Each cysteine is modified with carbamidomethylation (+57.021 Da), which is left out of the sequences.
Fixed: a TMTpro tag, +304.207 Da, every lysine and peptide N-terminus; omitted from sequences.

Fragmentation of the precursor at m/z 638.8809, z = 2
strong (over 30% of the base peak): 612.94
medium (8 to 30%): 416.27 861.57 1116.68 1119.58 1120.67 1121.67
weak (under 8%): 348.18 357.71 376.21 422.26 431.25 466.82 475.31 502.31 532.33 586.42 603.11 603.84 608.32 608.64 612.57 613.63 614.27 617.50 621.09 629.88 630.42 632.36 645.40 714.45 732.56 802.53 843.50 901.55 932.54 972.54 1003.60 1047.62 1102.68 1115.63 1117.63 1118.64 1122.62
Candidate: AVGLSEAAVR
ID confidence: firm
Runners-up: none
Molecular formula: C49[13C]7H98N14[15N]2O17; Calculated monoisotopic mass: 1275.7471 Da; Error: +0.1 ppm; Intensity explained: 23%; Bond coverage: 8 of 9; Measured neutral mass: 1275.747 Da
Annotation:
  416.27 y(4)
  802.53 y(8)
  901.55 y(9)
  376.21 b(1)
  475.31 b(2)
  645.40 b(4)
  732.56 b(5)
  861.57 b(6)
  932.54 b(7)
  1003.60 b(8)
  1102.68 b(9)
  714.45 b(5)-H2O
  843.50 b(6)-H2O
  629.88 precursor-H2O++

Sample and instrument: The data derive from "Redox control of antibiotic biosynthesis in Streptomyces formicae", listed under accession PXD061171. Organism(s): Streptomyces formicae. Experimental condition: material: whole-cell biomass; medium: SFM agar; time: 5 days growth. Protein digestion was performed with trypsin. Precursors were fragmented using CID; instrument: Orbitrap Eclipse. Fragment tolerance: 0.5 m/z.